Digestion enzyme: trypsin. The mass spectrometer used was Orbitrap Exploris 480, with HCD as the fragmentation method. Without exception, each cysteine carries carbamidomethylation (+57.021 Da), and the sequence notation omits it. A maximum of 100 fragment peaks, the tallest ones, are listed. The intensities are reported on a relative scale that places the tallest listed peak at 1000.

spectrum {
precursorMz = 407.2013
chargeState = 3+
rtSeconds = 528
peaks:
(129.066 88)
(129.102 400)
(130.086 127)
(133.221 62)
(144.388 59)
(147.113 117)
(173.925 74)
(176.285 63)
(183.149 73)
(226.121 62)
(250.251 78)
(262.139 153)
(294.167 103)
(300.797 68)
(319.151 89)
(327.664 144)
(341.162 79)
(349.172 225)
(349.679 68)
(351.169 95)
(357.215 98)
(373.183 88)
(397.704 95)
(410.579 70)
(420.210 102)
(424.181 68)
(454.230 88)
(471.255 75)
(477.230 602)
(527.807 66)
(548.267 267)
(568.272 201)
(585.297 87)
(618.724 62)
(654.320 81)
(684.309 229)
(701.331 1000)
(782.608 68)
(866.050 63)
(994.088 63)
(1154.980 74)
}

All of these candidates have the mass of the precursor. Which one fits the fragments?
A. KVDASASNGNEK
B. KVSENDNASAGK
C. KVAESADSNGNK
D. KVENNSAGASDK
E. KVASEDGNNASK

Selected: D, KVENNSAGASDK.

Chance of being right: 0.99
Labelled peaks: y1 (147.113); y2 (262.139); y3 (349.172); y4 (420.210); y5 (477.230); y6 (548.267); b3 (357.215); b4 (471.255); b5 (585.297); y1-H2O (129.102); y1-NH3 (130.086); b4-NH3 (454.230); b5-NH3 (568.272); b6-H2O (654.320); b6-H2O^2 (327.664); internal-AG (129.066)